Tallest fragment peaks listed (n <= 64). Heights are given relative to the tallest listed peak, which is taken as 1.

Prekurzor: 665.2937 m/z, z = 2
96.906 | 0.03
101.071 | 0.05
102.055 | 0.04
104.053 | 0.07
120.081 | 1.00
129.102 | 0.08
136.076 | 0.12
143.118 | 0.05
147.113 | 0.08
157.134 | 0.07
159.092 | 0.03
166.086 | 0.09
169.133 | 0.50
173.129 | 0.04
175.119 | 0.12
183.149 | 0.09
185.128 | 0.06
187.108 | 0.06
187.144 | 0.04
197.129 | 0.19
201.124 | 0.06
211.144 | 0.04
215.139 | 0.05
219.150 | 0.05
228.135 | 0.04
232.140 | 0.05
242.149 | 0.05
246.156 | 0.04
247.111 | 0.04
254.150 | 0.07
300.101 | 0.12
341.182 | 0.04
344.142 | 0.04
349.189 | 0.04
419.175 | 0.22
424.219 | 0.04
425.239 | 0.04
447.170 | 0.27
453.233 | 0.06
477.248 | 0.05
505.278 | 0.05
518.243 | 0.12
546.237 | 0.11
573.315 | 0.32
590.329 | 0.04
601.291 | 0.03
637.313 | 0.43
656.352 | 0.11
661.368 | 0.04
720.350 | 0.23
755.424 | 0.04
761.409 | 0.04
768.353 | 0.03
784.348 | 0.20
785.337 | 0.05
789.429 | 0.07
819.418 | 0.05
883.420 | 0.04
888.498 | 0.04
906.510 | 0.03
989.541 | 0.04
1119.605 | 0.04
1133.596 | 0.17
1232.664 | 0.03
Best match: [Gln->pyro-Glu]-QGMFVM[Oxidation]PFM[Oxidation]AR - high
Monoisotopic mass: 1328.5716 Da
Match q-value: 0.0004
Neutral mass: 1328.573 Da
Peak annotations: 101.071 [imm Q], 104.053 [imm M], 120.081 [imm F], 175.119 [y1+], 246.156 [y2+], 300.101 [b3+], 419.175 [a4+], 447.170 [b4+], 518.243 [a5+], 546.237 [b5+], 573.315 [y5-CH4SO+], 637.313 [y5+], 720.350 [y6-CH4SO+], 784.348 [y6+], 819.418 [y7-CH4SO+], 883.420 [y7+]

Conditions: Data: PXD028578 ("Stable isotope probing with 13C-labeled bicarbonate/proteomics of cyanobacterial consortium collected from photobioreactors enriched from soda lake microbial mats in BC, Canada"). The sample was obtained from Phormidium sp. OSCR. Experimental condition: material: cell pellet; treatment: 13C-bicarbonate (2% 13C); setting: stirred photobioreactor, 16:8 h light:dark. Digestion was done with trypsin. Instrument: Q Exactive (fragmentation by HCD).